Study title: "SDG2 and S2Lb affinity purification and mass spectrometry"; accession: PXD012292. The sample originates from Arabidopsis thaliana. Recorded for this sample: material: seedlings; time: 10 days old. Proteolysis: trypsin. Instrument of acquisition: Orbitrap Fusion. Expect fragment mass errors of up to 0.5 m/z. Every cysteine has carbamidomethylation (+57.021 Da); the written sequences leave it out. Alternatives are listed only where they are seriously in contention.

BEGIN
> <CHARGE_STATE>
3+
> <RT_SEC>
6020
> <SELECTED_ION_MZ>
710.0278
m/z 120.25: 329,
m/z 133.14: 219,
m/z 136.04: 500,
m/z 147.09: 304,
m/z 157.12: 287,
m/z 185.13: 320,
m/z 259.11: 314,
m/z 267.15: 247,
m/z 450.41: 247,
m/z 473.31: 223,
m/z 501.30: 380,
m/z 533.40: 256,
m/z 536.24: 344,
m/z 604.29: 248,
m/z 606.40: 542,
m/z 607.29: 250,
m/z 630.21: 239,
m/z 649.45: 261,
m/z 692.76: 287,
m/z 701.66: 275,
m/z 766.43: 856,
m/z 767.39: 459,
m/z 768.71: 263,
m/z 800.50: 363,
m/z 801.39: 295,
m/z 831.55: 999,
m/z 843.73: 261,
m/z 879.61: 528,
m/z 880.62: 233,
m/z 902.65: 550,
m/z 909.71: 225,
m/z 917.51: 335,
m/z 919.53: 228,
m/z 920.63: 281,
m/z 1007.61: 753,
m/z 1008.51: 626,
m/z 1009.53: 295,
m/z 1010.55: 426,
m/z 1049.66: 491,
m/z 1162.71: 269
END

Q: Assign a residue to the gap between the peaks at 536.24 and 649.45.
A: The peaks are 113.21 apart, matching leucine or isoleucine (L/I) with residue mass 113.08.

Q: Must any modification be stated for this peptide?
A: None.

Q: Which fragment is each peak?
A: 147.09: y1, 450.41: y4, 606.40: y6, 766.43: y7, 879.61: y8, 1007.61: y10, 185.13: b2, 536.24: b5, 649.45: b6, 157.12: a2, 120.25: imm. F, 136.04: imm. Y, 607.29: y6 M+1, 767.39: y7 M+1, 880.62: y8 M+1

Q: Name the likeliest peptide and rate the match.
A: ALGYMIAQCLGAICGVGFVK (99%)